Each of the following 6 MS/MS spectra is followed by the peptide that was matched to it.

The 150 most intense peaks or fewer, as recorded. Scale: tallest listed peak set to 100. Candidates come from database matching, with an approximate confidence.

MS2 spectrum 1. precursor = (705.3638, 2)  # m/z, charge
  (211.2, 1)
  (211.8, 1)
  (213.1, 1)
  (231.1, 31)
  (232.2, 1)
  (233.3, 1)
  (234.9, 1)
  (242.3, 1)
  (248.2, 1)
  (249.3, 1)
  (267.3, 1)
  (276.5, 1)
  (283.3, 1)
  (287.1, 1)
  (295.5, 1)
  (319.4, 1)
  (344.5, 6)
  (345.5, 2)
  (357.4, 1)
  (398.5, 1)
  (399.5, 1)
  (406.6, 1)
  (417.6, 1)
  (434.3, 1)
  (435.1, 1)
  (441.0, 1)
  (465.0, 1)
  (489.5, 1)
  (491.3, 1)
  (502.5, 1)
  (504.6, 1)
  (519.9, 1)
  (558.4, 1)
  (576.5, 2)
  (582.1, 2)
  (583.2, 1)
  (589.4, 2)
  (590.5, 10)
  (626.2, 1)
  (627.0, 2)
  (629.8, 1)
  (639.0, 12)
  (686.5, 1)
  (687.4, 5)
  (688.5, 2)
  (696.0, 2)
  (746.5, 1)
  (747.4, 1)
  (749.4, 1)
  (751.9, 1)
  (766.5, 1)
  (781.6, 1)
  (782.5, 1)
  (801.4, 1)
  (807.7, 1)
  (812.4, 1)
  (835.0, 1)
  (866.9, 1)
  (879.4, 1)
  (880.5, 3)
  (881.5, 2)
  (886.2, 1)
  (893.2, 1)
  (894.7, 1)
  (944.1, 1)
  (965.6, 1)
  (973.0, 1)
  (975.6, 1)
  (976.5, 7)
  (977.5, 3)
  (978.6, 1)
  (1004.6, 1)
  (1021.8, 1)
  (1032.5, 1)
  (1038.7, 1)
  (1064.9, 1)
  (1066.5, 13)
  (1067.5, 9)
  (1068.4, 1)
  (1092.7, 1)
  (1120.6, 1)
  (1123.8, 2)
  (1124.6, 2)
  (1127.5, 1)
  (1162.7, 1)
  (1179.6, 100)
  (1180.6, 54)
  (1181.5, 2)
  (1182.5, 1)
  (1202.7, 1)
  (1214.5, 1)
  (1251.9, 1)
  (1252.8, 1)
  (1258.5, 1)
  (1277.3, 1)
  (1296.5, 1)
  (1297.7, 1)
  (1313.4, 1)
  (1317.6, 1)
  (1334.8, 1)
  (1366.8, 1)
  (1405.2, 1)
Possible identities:
1. SAQFPLHVWLPD (very strong, 99%)
Modified residues: none
Calculated mass: 1408.7139 Da
Explained intensity: 78%
Cleavages seen: 5 of 11
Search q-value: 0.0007
Residues the ladder does not order: S1-F4, P5-V8
Ions assigned: y2 (231.1), y8 (976.5), b8 (880.5), b9 (1066.5), b10 (1179.6), b10 2+ (590.5), b11 2+ (639.0), b8 isotope (881.5), y8 isotope (977.5), b9 isotope (1067.5), b10 isotope (1180.6)

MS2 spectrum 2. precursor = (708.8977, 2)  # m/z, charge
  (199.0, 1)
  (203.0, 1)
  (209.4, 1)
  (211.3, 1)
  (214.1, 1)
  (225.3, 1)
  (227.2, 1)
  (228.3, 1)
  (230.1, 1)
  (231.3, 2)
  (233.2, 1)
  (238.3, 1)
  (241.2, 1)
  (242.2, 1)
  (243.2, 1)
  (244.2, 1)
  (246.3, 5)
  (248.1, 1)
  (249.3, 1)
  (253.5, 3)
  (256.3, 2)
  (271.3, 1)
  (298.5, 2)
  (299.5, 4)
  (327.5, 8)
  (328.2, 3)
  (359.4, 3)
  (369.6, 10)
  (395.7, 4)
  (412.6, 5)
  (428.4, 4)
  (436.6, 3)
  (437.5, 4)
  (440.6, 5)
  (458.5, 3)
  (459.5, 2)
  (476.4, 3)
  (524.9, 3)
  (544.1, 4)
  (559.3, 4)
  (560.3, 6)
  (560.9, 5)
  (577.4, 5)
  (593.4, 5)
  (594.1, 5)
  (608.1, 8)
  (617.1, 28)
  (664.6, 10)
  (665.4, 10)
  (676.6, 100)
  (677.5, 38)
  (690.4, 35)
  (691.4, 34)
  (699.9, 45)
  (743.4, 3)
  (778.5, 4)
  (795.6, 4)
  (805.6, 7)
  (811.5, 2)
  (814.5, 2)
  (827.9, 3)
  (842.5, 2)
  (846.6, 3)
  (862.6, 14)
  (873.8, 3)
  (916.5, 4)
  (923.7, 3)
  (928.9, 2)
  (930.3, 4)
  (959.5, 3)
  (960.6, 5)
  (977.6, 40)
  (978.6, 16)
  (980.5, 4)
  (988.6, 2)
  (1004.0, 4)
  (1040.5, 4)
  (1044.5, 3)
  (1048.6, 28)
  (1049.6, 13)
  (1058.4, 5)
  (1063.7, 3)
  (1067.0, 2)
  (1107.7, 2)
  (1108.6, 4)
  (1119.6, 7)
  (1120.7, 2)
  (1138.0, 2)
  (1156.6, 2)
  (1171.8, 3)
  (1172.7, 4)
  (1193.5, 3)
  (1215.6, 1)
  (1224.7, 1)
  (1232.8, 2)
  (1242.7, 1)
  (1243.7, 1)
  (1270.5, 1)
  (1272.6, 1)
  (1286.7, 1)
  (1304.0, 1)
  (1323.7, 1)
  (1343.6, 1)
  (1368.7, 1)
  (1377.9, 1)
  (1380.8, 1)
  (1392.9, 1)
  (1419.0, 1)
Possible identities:
1. IALAAN[Deamidated]GSM[Oxidation]LVIAR (very strong, 99%)
Modified residues: deamidation on N6 and oxidation on M9
Calculated mass: 1415.7806 Da
Explained intensity: 36%
Cleavages seen: 10 of 13
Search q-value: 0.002
Residues the ladder does not order: I1-A2, S8-M9, A13-R14
Ions assigned: y2 (246.3), y3 (359.4), y4 (458.5), y7 (805.6), y8 (862.6), y9 (977.6), y10 (1048.6), y10 2+ (524.9), y11 (1119.6), y12 2+ (617.1), b4 (369.6), b9 (846.6), b12 (1171.8), y9-NH3 (960.6), b11-H2O (1040.5), parent-H2O 2+ (699.9), y9 isotope (978.6), y10 isotope (1049.6), y11 isotope (1120.7)

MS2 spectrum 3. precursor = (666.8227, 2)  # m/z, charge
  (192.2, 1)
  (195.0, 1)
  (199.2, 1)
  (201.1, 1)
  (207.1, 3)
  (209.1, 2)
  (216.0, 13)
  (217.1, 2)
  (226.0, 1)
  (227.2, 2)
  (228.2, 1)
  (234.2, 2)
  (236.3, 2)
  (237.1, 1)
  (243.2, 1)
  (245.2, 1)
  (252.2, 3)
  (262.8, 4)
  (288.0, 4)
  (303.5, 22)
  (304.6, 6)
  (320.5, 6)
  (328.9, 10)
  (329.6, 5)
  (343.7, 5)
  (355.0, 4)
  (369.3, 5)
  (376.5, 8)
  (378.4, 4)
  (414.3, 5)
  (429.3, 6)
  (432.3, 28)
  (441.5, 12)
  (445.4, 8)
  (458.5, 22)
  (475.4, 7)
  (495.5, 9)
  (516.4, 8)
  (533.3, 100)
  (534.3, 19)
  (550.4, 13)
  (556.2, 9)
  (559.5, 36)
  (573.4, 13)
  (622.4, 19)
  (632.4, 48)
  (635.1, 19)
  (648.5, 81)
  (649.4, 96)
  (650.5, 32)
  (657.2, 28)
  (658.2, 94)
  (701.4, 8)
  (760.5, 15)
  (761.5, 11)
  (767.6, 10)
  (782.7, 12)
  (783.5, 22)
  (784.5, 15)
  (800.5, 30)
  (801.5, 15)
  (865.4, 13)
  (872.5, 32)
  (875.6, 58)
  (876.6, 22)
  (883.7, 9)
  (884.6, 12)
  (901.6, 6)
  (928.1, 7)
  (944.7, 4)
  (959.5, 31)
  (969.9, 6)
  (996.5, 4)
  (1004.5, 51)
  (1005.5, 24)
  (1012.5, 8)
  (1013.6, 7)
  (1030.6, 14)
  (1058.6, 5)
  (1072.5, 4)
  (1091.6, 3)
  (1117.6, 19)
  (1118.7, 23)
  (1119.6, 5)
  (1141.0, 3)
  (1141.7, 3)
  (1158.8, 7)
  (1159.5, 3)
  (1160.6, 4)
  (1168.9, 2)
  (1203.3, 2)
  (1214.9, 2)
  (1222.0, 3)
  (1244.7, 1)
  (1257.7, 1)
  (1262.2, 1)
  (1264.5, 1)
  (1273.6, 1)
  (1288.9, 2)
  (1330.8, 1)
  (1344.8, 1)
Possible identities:
1. TNLEN[Deamidated]QVTEQR (very strong, 98%)
Modified residues: deamidation on N5
Calculated mass: 1331.6317 Da
Explained intensity: 55%
Cleavages seen: 9 of 10
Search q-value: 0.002
Residues the ladder does not order: T1-N2
Ions assigned: y2 (303.5), y3 (432.3), y4 (533.3), y5 (632.4), y6 (760.5), y7 (875.6), y8 (1004.5), y9 (1117.6), y9 2+ (559.5), b2 (216.0), b4 (458.5), b5 (573.4), b6 (701.4), b7 (800.5), b8 (901.6), b9 (1030.6), b10 (1158.8), y3-H2O (414.3), y4-NH3 (516.4), y9-H2O 2+ (550.4), b4-NH3 (441.5), b5-NH3 (556.2), b7-NH3 (783.5), b8-NH3 (884.6), b9-H2O (1012.5), b10-NH3 (1141.7), parent-H2O 2+ (658.2), y4 isotope (534.3), b7 isotope (801.5), y7 isotope (876.6), y8 isotope (1005.5)

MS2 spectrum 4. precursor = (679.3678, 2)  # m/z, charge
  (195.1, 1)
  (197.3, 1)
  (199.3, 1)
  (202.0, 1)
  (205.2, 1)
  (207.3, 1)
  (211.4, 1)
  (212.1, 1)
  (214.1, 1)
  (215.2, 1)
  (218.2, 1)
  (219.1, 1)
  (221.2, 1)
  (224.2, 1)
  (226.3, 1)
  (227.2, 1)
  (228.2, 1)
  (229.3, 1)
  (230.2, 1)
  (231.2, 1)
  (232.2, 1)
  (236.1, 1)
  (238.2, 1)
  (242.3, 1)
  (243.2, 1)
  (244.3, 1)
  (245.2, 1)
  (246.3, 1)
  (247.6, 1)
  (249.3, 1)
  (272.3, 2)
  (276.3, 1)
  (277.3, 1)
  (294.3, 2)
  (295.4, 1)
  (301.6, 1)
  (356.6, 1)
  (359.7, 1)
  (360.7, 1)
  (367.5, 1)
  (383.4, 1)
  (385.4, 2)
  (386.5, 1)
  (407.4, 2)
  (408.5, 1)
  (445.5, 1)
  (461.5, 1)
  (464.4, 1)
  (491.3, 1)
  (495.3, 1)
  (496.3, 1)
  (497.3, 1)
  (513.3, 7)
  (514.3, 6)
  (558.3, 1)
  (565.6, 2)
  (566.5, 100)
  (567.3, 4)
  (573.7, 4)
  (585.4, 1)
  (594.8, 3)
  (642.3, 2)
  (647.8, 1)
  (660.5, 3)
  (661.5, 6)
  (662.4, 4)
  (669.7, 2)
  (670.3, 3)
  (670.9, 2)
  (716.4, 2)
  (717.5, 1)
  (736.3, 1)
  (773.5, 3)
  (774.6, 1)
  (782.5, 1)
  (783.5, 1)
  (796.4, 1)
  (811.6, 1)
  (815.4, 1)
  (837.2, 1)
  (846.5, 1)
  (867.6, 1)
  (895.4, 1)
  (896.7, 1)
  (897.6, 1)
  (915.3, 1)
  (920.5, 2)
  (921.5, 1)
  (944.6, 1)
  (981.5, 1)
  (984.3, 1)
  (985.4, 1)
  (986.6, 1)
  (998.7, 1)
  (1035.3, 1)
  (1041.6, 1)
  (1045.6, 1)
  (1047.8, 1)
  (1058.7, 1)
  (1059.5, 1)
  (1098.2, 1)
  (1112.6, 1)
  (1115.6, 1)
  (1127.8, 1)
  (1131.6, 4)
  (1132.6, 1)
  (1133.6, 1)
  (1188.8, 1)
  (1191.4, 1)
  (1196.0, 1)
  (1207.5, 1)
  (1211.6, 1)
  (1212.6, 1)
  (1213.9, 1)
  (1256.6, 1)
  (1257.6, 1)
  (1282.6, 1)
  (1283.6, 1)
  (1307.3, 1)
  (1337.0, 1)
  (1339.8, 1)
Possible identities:
1. LLPNFGPGAMNVK (strong, 90%)
Modified residues: none
Calculated mass: 1356.7224 Da
Explained intensity: 55%
Cleavages seen: 2 of 12
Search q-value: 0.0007
Residues the ladder does not order: P3-F5, G6-K13
Ions assigned: y8 (773.5), y11 (1131.6), y11 2+ (566.5), parent-H2O 2+ (670.3), y8 isotope (774.6), y11 isotope (1132.6)

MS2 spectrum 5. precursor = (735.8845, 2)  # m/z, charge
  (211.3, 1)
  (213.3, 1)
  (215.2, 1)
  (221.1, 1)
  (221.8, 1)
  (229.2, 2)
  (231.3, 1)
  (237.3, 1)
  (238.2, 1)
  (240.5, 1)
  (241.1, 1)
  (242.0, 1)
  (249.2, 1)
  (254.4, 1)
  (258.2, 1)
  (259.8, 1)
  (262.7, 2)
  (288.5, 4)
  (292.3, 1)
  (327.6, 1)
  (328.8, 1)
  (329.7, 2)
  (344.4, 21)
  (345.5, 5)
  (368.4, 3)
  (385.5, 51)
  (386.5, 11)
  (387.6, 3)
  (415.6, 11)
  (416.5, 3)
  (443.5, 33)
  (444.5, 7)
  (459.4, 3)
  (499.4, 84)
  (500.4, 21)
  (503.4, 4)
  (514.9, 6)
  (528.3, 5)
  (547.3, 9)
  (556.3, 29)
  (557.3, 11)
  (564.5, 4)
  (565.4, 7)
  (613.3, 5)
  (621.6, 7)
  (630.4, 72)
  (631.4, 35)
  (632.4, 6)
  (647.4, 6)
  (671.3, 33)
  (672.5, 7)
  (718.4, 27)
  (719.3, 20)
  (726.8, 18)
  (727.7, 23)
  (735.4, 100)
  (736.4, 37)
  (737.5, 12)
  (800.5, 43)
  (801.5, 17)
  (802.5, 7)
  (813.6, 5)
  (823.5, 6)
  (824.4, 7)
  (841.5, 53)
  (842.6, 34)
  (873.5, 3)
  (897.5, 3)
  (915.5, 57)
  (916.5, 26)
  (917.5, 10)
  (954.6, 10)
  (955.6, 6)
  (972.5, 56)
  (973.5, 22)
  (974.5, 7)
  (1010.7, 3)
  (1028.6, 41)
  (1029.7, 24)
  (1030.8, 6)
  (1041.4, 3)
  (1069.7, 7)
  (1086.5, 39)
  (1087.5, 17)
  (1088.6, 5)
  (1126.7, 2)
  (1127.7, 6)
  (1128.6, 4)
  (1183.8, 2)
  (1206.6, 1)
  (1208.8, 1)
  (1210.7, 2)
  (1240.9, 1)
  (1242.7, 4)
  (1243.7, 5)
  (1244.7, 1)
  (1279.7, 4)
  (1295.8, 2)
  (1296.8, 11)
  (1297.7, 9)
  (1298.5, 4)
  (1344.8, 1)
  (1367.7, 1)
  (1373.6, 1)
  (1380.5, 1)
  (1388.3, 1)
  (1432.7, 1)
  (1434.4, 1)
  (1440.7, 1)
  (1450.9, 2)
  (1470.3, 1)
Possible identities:
1. DLDVLN[Deamidated]GLMNPIR (very strong, 99%)
Modified residues: deamidation on N6
Calculated mass: 1469.7548 Da
Explained intensity: 65%
Cleavages seen: 10 of 12
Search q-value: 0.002
Residues the ladder does not order: D1-L2, G7-L8
Ions assigned: y4 (499.4), y5 (630.4), y7 (800.5), y8 (915.5), y9 (1028.6), y9 2+ (514.9), y10 (1127.7), y10 2+ (564.5), y11 (1242.7), b3 (344.4), b5 (556.3), b6 (671.3), b8 (841.5), b9 (972.5), b10 (1086.5), b11 (1183.8), b12 (1296.8), y3-NH3 (368.4), y5-NH3 (613.3), y8-H2O (897.5), y9-H2O (1010.7), b8-H2O (823.5), b8-NH3 (824.4), b9-H2O (954.6), b12-NH3 (1279.7), a5 (528.3), parent-H2O 2+ (726.8), parent-NH3 2+ (727.7), y4 isotope (500.4), b5 isotope (557.3), y5 isotope (631.4), b6 isotope (672.5), y7 isotope (801.5), b8 isotope (842.6), y8 isotope (916.5), b9 isotope (973.5), y9 isotope (1029.7), b10 isotope (1087.5), y10 isotope (1128.6), b12 isotope (1297.7)

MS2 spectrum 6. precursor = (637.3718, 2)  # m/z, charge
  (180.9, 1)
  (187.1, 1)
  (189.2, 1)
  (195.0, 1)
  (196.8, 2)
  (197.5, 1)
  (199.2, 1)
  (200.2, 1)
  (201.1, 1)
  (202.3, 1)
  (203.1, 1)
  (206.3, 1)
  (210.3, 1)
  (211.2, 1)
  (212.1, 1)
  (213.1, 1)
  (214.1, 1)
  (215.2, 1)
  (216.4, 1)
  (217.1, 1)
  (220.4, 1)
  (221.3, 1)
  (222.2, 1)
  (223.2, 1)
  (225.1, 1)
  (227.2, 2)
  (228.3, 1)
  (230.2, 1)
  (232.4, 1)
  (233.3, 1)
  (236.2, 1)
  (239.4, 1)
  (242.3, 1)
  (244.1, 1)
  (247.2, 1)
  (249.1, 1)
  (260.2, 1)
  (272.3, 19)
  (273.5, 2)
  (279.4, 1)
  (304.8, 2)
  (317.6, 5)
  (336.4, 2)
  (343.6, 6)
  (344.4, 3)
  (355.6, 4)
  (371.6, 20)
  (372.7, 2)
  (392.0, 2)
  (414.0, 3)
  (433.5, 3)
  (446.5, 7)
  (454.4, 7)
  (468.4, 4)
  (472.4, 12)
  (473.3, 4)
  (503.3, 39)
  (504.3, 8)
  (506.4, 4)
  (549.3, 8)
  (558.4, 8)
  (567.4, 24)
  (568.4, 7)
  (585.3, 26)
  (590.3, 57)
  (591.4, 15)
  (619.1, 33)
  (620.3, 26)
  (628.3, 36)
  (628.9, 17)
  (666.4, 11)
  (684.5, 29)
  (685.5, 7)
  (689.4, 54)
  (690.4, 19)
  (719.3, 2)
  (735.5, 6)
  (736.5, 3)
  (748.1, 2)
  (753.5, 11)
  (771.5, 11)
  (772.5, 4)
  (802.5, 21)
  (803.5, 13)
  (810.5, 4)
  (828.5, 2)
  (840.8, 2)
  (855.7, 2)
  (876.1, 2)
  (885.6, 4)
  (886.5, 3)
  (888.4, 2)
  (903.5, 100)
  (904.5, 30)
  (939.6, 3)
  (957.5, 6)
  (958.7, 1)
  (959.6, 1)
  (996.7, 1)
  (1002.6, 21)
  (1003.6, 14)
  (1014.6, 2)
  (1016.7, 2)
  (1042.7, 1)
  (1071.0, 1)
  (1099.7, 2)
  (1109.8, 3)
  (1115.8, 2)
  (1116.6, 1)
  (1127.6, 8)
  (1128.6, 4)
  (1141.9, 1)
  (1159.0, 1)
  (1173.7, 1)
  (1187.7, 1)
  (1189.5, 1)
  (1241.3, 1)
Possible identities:
1. TGLVTLVSGEGLK (very strong, 99%)
Modified residues: none
Calculated mass: 1272.7289 Da
Explained intensity: 74%
Cleavages seen: 9 of 12
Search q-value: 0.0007
Residues the ladder does not order: T1-G2, G9-E10, G11-L12
Ions assigned: y5 (503.3), y6 (590.3), y7 (689.4), y8 (802.5), y9 (903.5), y10 (1002.6), y11 (1115.8), y11 2+ (558.4), b3 (272.3), b5 (472.4), b6 (585.3), b7 (684.5), b8 (771.5), b10 (957.5), b12 (1127.6), y9-H2O (885.6), b5-H2O (454.4), b6-H2O (567.4), b7-H2O (666.4), b8-H2O (753.5), b9-H2O (810.5), b10-H2O (939.6), b12-H2O (1109.8), a12 (1099.7), parent-H2O 2+ (628.3), b5 isotope (473.3), y5 isotope (504.3), y6 isotope (591.4), b7 isotope (685.5), y7 isotope (690.4), b8 isotope (772.5), y8 isotope (803.5), y9 isotope (904.5), b10 isotope (958.7), y10 isotope (1003.6), b12 isotope (1128.6)

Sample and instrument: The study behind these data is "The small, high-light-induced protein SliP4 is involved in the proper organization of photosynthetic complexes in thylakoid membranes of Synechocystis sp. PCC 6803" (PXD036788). Sample species: Synechocystis sp. PCC 6803. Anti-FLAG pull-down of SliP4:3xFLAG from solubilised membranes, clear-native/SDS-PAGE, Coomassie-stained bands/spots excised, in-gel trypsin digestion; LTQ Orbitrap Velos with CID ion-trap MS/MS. The digestion used trypsin. Instrument of acquisition: LTQ Orbitrap Velos. MS2 resolution: low (0.5 m/z tolerance).